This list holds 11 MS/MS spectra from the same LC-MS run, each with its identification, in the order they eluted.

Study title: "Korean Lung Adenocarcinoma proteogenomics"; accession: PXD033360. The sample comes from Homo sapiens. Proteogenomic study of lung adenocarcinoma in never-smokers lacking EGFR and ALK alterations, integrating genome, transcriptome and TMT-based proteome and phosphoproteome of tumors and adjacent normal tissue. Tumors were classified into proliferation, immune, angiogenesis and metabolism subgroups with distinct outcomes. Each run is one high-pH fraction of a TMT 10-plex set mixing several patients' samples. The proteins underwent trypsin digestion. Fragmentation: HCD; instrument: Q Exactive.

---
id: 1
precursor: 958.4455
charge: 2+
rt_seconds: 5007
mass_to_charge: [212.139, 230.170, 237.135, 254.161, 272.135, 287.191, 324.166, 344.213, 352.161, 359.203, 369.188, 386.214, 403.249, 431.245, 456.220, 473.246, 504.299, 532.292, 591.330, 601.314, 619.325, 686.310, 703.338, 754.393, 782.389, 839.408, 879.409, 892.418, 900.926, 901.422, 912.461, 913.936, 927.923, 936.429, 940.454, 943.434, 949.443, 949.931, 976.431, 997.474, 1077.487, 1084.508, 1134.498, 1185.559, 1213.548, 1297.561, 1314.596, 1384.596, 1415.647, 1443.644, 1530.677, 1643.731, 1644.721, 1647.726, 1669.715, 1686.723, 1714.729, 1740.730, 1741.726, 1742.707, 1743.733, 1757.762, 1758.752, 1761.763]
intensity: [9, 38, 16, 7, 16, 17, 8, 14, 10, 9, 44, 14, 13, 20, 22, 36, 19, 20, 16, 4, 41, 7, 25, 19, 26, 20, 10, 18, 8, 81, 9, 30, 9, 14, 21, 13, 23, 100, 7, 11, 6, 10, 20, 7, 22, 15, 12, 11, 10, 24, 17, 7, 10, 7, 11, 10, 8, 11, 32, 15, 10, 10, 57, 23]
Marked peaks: 230.170 is tag ion; 254.161 is internal-PR; 272.135 is y2-NH3; 287.191 is b1; 344.213 is b2; 369.188 is y3-NH3; 386.214 is y3; 403.249 is a3; 431.245 is b3; 456.220 is y4-NH3; 473.246 is y4; 504.299 is a4; 532.292 is b4; 591.330 is a5; 601.314 is b5-H2O; 619.325 is b5; 686.310 is y6-NH3; 703.338 is y6; 754.393 is a6; 782.389 is b6; 839.408 is b7; 892.418 is b16++; 912.461 is a8; 940.454 is b8; 949.443 is prec-H2O++; 949.931 is prec-NH3++; 976.431 is y9; 997.474 is b9; 1077.487 is y10; 1084.508 is b10; 1134.498 is y11; 1185.559 is a11; 1213.548 is b11; 1297.561 is y12; 1314.596 is b12; 1384.596 is y13; 1415.647 is a13; 1443.644 is b13; 1530.677 is b14
Peptide candidates:
#1 (tmt)-GGSTSYGTGSETESPRN (0.99)
Modified residues: a TMT 6/10/11-plex tag on the N-terminus
Precursor error: +0.3 ppm
Stretches of unproven order: P15-R16

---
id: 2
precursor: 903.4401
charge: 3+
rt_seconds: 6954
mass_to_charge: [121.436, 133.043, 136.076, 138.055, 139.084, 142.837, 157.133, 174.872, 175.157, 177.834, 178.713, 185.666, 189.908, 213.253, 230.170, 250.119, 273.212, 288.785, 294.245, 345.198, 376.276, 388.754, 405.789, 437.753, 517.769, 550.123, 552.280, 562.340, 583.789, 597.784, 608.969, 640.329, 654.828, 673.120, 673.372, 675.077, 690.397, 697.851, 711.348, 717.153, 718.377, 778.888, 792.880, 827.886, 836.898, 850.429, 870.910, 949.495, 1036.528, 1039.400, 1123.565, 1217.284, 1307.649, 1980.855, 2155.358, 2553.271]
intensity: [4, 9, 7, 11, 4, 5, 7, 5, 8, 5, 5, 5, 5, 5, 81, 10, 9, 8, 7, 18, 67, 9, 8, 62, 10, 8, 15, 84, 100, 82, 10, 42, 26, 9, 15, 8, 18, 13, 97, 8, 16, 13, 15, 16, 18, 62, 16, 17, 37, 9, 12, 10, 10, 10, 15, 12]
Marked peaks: 133.043 is C(cam) immonium; 136.076 is Y immonium; 230.170 is tag ion; 345.198 is b1; 376.276 is y1; 437.753 is b4++; 517.769 is b5++; 562.340 is y3; 597.784 is b6++; 673.372 is y4-NH3; 690.397 is y4; 711.348 is b8++; 792.880 is b9++; 827.886 is b10-NH3++; 850.429 is y5; 870.910 is b11-H2O++; 949.495 is y6; 1036.528 is y7; 1123.565 is y8; 1307.649 is b7
Peptide candidates:
#1 (tmt)-DK(tmt)GDC(cam)C(cam)INYSSVC(cam)QGEK(tmt) selected as M+1 (0.99)
Modified residues: a TMT 6/10/11-plex tag on the N-terminus, a TMT 6/10/11-plex tag on K2, carbamidomethylation on C5, carbamidomethylation on C6, carbamidomethylation on C13 and a TMT 6/10/11-plex tag on K17
Stretches of unproven order: K2-D4, G15-E16

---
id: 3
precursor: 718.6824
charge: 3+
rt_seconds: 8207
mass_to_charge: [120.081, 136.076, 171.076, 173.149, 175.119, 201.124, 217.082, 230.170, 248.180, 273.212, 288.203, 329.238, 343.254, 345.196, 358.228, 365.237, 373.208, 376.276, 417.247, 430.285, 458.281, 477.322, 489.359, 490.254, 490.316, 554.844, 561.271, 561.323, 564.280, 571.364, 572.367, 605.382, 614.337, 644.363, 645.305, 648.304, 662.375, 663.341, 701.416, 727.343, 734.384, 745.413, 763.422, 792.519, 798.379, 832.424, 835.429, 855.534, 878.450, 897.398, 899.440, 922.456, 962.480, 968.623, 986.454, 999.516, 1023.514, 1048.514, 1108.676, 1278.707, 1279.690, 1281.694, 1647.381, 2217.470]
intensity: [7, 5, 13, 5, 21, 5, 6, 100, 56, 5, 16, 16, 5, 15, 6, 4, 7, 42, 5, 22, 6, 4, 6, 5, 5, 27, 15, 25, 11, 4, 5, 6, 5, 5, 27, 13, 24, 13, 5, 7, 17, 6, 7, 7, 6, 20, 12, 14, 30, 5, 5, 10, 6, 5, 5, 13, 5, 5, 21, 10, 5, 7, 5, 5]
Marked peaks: 136.076 is Y immonium; 175.119 is y1; 230.170 is tag ion; 288.203 is y2; 329.238 is b1; 417.247 is y3; 430.285 is b2; 561.323 is b3; 564.280 is y4; 644.363 is b4-H2O; 662.375 is b4; 663.341 is y5-CH4SO; 727.343 is y5; 734.384 is y6-CH4SO; 745.413 is b5-H2O; 763.422 is b5; 798.379 is y6; 835.429 is y7-CH4SO; 878.450 is b6; 899.440 is y7; 922.456 is y8-CH4SO; 986.454 is y8; 1023.514 is y9-CH4SO; 1048.514 is b8-H2O
Peptide candidates:
#1 (tmt)-VTMTTDTSTSTAYM(ox)ELR selected as M+1 (0.99)
Modified residues: a TMT 6/10/11-plex tag on the N-terminus and oxidation on M14
Stretches of unproven order: T7-T9

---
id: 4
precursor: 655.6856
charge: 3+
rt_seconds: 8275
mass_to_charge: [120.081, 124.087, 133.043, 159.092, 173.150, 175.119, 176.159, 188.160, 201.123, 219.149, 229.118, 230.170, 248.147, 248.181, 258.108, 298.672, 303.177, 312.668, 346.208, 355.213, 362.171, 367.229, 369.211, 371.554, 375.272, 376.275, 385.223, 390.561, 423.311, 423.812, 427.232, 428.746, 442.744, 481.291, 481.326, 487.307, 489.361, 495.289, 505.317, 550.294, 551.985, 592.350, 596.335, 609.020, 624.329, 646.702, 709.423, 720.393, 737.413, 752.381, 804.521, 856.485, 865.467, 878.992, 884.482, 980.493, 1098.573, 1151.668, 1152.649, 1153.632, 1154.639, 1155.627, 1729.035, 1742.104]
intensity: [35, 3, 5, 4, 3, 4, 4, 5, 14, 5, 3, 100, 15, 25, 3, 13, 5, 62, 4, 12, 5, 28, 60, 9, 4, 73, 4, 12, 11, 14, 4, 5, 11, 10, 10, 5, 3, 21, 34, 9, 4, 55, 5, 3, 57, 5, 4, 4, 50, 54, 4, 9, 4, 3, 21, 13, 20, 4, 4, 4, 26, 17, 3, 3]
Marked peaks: 120.081 is F immonium; 133.043 is C(cam) immonium; 201.123 is internal-DI-CO; 229.118 is internal-DI; 230.170 is tag ion; 248.147 is b2++; 258.108 is internal-QE; 312.668 is b3++; 362.171 is internal-FVD; 367.229 is b1; 369.211 is b4++; 376.275 is y1; 442.744 is b5++; 487.307 is y2-H2O; 495.289 is b2; 505.317 is y2; 592.350 is y3; 596.335 is a3; 624.329 is b3; 709.423 is a4; 720.393 is b4-NH3; 737.413 is b4; 752.381 is y4; 856.485 is a5; 865.467 is y5; 884.482 is b5; 980.493 is y6; 1098.573 is b7
Peptide candidates:
#1 (tmt)-HQELFVDIC(cam)SEK(tmt) selected as M+2 (0.99)
Modified residues: a TMT 6/10/11-plex tag on the N-terminus, carbamidomethylation on C9 and a TMT 6/10/11-plex tag on K12
Stretches of unproven order: none

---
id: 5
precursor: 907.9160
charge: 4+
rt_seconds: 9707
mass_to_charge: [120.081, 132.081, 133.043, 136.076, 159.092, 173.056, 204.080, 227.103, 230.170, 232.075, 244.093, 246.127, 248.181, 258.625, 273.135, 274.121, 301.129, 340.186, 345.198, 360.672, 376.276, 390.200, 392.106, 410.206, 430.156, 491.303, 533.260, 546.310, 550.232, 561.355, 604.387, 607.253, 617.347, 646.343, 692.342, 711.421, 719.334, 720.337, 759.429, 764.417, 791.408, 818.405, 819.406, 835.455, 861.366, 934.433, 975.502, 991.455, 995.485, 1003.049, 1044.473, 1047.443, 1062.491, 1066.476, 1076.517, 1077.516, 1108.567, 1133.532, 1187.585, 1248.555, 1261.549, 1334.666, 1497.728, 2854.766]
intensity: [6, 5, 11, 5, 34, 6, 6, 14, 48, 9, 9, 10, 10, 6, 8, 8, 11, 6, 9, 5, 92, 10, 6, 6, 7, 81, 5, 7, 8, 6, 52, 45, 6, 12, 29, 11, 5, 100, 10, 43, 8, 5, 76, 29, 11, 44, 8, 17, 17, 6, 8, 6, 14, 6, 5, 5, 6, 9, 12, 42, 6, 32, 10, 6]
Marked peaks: 120.081 is F immonium; 133.043 is C(cam) immonium; 136.076 is Y immonium; 159.092 is W immonium; 173.056 is internal-N(deam)G; 204.080 is internal-C(cam)A-CO; 227.103 is internal-PE; 230.170 is tag ion; 232.075 is internal-C(cam)A; 244.093 is internal-N(deam)GA; 246.127 is internal-LC(cam)-CO; 273.135 is internal-HY-CO; 274.121 is internal-LC(cam); 301.129 is internal-HY; 340.186 is internal-PEL; 376.276 is y1; 390.200 is b1; 392.106 is internal-C(cam)AC(cam); 491.303 is y2; 550.232 is b2; 604.387 is y3; 607.253 is b3; 692.342 is a4; 720.337 is b4; 764.417 is y4; 791.408 is a5; 819.406 is b5; 835.455 is y5; 934.433 is b6; 991.455 is b7; 995.485 is y6; 1044.473 is b8-H2O; 1062.491 is b8; 1066.476 is b17++; 1108.567 is y7; 1133.532 is b9; 1248.555 is b10; 1334.666 is y9; 1497.728 is y10
Peptide candidates:
#1 (tmt)-C(cam)C(cam)GLVN(deam)GAADWGNNFQHYPELC(cam)AC(cam)LDK(tmt) (0.99)
Modified residues: a TMT 6/10/11-plex tag on the N-terminus, carbamidomethylation on C1, carbamidomethylation on C2, deamidation on N6, carbamidomethylation on C22, carbamidomethylation on C24 and a TMT 6/10/11-plex tag on K27
Precursor error: -1.7 ppm
Stretches of unproven order: W11-H17, P19-E20

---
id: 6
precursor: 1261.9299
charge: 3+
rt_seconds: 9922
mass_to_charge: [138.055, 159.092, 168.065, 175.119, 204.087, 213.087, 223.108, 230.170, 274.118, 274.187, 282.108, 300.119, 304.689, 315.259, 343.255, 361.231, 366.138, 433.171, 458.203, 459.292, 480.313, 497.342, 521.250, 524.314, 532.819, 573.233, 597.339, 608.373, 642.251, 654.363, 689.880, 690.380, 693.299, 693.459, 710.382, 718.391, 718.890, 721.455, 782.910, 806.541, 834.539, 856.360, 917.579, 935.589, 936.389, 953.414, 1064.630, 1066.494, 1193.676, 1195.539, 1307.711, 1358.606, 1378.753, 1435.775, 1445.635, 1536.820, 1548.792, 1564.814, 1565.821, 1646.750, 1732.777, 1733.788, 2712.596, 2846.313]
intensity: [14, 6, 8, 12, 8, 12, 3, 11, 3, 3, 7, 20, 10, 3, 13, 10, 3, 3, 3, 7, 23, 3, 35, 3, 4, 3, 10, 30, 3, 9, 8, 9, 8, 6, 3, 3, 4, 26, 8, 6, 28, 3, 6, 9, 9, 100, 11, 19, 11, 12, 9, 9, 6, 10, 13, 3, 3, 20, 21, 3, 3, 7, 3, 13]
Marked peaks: 159.092 is W immonium; 175.119 is y1; 213.087 is internal-PD; 230.170 is tag ion; 274.118 is internal-SW; 274.187 is y2; 282.108 is internal-PDS-H2O; 300.119 is internal-PDS; 304.689 is b3++; 315.259 is a1; 343.255 is b1; 361.231 is b4++; 433.171 is internal-PYGD; 459.292 is b6-H2O++; 480.313 is b2; 521.250 is y4; 532.819 is b7++; 573.233 is internal-PDSWS; 597.339 is b8++; 608.373 is b3; 654.363 is b9++; 689.880 is b10++; 690.380 is b10++ iso1; 693.299 is y6; 693.459 is a4; 718.391 is b11++; 718.890 is b11++ iso1; 721.455 is b4; 782.910 is b12++; 806.541 is a5; 834.539 is b5; 856.360 is y7; 917.579 is b6-H2O; 935.589 is b6; 936.389 is y8-NH3; 953.414 is y8; 1064.630 is b7; 1066.494 is y9; 1193.676 is b8; 1195.539 is y10; 1307.711 is b9; 1358.606 is y11; 1378.753 is b10; 1435.775 is b11; 1445.635 is y12; 1536.820 is a12; 1564.814 is b12; 1565.821 is b12 iso1; 1732.777 is y15; 1733.788 is y15 iso1
Peptide candidates:
#1 (tmt)-LHQLLTEENAGEPDSWSSLSYEIPYGDC(cam)SVR selected as M+2 (0.99)
Modified residues: a TMT 6/10/11-plex tag on the N-terminus and carbamidomethylation on C28
Stretches of unproven order: P13-W16, S17-L19, G26-D27, C28-S29

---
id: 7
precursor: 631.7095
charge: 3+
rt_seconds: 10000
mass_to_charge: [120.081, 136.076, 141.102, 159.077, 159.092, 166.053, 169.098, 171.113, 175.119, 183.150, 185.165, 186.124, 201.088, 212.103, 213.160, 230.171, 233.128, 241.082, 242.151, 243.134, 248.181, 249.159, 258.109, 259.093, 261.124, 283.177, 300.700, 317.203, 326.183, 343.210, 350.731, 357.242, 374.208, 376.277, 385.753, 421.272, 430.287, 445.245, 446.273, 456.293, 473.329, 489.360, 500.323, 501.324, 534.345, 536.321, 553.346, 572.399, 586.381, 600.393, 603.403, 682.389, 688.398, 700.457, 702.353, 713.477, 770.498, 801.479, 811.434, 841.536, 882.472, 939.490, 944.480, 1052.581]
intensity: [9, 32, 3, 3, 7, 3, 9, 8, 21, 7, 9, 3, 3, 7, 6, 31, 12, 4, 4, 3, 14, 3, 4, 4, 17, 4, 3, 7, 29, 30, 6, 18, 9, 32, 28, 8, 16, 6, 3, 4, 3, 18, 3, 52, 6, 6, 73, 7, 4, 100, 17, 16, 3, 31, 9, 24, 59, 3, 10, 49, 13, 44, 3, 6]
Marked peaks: 141.102 is internal-PA-CO; 169.098 is internal-PA; 171.113 is internal-AV; 175.119 is y1; 185.165 is internal-VL-CO; 201.088 is internal-AE; 213.160 is internal-VL; 230.171 is tag ion; 241.082 is internal-EE-H2O; 242.151 is internal-LGA; 258.109 is internal-GAE; 259.093 is internal-EE; 317.203 is b1; 326.183 is y3-NH3; 343.210 is y3; 430.287 is b2; 456.293 is y4; 473.329 is a3; 501.324 is b3; 536.321 is y5-NH3; 553.346 is y5; 572.399 is a4; 600.393 is b4; 682.389 is y6; 713.477 is b5; 770.498 is b6; 811.434 is y7; 841.536 is b7; 882.472 is y8; 939.490 is y9; 1052.581 is y10
Peptide candidates:
#1 (tmt)-SLAVLGALGAEEPLPAR (0.90)
Modified residues: a TMT 6/10/11-plex tag on the N-terminus
Precursor error: +7.0 ppm
Stretches of unproven order: P15-A16

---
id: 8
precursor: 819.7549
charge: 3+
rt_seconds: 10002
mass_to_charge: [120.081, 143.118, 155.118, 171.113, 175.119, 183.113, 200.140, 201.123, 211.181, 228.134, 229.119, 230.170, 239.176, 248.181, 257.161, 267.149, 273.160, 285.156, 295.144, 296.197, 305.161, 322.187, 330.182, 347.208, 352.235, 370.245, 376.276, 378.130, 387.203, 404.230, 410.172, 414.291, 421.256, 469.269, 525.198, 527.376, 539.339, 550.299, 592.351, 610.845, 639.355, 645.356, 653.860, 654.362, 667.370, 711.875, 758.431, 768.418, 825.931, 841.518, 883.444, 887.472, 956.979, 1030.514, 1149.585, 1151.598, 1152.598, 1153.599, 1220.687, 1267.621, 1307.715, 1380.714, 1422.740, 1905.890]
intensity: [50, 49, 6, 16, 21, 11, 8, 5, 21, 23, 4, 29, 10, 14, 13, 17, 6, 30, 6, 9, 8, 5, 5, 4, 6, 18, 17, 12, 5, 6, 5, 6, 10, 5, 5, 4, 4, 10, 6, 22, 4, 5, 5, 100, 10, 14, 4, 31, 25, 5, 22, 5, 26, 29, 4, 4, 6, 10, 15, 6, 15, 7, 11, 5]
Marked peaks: 120.081 is F immonium; 143.118 is a2; 171.113 is b2; 175.119 is y1; 200.140 is a3; 201.123 is internal-DL-CO; 228.134 is b3; 229.119 is internal-DL; 230.170 is tag ion; 257.161 is a4; 267.149 is internal-FF-CO; 285.156 is b4; 295.144 is internal-FF; 305.161 is y2-NH3; 322.187 is y2; 378.130 is internal-FDD; 404.230 is y3-NH3; 410.172 is internal-FFD; 421.256 is y3; 525.198 is internal-FFDD; 550.299 is y4; 610.845 is y8++; 645.356 is y9-H2O++; 654.362 is y9++; 711.875 is y10++; 768.418 is y11++; 825.931 is y12++; 883.444 is y13++; 956.979 is y14++; 1030.514 is y15++; 1220.687 is y8; 1307.715 is y9; 1422.740 is y10
Peptide candidates:
#1 GIGGIFFDDLDSPSK(tmt)EEVFR (0.99)
Modified residues: a TMT 6/10/11-plex tag on K15
Precursor error: +0.1 ppm
Stretches of unproven order: G1-I2, P13-E16

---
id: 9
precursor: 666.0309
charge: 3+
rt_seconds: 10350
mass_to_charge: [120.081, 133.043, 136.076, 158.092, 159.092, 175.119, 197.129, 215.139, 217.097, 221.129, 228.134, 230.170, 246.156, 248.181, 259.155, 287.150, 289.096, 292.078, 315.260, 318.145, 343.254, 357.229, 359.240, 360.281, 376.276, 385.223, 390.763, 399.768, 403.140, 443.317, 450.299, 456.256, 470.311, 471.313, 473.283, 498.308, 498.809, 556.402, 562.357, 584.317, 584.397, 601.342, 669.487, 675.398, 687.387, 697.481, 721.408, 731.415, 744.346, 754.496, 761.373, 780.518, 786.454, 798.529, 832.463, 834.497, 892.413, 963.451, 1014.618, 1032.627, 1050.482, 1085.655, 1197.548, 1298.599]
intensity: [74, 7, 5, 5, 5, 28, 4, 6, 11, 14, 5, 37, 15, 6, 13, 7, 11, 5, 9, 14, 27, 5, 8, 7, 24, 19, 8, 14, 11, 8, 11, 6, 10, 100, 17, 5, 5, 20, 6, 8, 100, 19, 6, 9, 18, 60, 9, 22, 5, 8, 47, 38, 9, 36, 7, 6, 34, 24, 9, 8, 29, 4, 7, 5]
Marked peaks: 120.081 is F immonium; 133.043 is C(cam) immonium; 158.092 is y1-NH3; 175.119 is y1; 197.129 is internal-LT-H2O; 215.139 is internal-LT; 228.134 is internal-NL; 230.170 is tag ion; 246.156 is y2; 289.096 is internal-C(cam)Q; 292.078 is internal-MC(cam); 315.260 is a1; 343.254 is b1; 359.240 is y3; 403.140 is internal-C(cam)QN; 443.317 is a2; 456.256 is y4-NH3; 471.313 is b2; 473.283 is y4; 556.402 is a3; 584.317 is y5-NH3; 584.397 is b3; 601.342 is y5; 669.487 is a4; 697.481 is b4; 744.346 is y6-NH3; 761.373 is y6; 780.518 is b5-H2O; 798.529 is b5; 892.413 is y7; 963.451 is y8; 1014.618 is b7-H2O; 1032.627 is b7; 1050.482 is y9; 1085.655 is b8-H2O; 1197.548 is y10; 1298.599 is y11
Peptide candidates:
#1 (tmt)-LQLLTFSAMC(cam)QNLAR selected as M+1 (0.99)
Modified residues: a TMT 6/10/11-plex tag on the N-terminus and carbamidomethylation on C10
Stretches of unproven order: none

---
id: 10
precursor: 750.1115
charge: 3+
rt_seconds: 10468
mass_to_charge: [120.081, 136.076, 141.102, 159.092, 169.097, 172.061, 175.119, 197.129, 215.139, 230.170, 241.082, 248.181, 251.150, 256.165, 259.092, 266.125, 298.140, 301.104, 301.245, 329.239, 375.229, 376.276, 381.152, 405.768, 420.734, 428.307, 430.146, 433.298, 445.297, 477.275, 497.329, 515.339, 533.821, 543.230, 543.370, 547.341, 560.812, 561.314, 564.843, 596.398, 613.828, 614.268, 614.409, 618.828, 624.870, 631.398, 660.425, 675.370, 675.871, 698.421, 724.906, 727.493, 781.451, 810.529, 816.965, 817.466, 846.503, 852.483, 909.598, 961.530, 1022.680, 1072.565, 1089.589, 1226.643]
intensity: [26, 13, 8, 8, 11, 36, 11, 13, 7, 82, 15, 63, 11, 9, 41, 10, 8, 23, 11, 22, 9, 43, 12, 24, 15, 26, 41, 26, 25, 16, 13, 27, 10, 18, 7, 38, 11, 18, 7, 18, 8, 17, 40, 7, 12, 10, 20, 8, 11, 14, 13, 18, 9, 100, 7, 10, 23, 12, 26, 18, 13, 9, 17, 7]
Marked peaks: 159.092 is W immonium; 197.129 is internal-LT(-h2o); 230.170 is tag ion; 251.150 is internal-LH; 266.125 is internal-HQ; 301.245 is a1; 329.239 is b1; 376.276 is y1; 381.152 is internal-HQD; 428.307 is b2; 433.298 is y2; 497.329 is b3-H2O; 515.339 is b3; 547.341 is y3; 596.398 is b4-H2O; 613.828 is y8++; 614.409 is b4; 660.425 is y4; 727.493 is b5; 810.529 is b6; 846.503 is y5; 909.598 is b7; 961.530 is y6; 1022.680 is b8; 1072.565 is y7-NH3; 1089.589 is y7; 1226.643 is y8
Peptide candidates:
#1 (tmt)-VVSVLT(-h2o)VLHQDWLNGK(tmt) (0.90)
Modified residues: a TMT 6/10/11-plex tag on the N-terminus, dehydration on T6 and a TMT 6/10/11-plex tag on K16
Precursor error: -0.8 ppm
Stretches of unproven order: none

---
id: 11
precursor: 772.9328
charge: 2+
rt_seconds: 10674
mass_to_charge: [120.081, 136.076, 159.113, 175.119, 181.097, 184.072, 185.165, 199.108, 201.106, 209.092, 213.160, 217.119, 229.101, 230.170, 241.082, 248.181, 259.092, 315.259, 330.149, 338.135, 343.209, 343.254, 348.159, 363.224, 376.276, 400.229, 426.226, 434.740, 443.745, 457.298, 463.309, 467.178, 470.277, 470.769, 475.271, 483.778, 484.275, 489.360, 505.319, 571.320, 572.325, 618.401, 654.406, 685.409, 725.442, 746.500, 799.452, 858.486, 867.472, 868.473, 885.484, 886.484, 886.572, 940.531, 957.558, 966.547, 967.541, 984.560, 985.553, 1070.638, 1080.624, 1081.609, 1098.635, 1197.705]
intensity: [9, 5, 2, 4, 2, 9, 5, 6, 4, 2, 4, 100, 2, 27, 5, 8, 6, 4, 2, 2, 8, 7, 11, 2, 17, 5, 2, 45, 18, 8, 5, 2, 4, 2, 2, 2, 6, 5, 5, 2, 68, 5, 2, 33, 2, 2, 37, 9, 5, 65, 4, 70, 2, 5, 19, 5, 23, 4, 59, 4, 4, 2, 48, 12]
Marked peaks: 185.165 is internal-VL-CO; 199.108 is y2-H2O; 201.106 is internal-MP-CO; 213.160 is internal-VL; 217.119 is y2; 229.101 is internal-MP; 230.170 is tag ion; 315.259 is a1; 330.149 is y3-H2O; 343.254 is b1; 348.159 is y3; 457.298 is b2; 572.325 is b3; 685.409 is b4; 799.452 is b5; 858.486 is a6; 868.473 is b6-H2O; 886.484 is b6; 957.558 is a7; 967.541 is b7-H2O; 985.553 is b7; 1070.638 is a8; 1080.624 is b8-H2O; 1081.609 is b8-NH3; 1098.635 is b8; 1197.705 is b9
Peptide candidates:
#1 (tmt)-LNDLNSVLVMPT (0.99)
Modified residues: a TMT 6/10/11-plex tag on the N-terminus
Precursor error: +1.8 ppm
Stretches of unproven order: P11-T12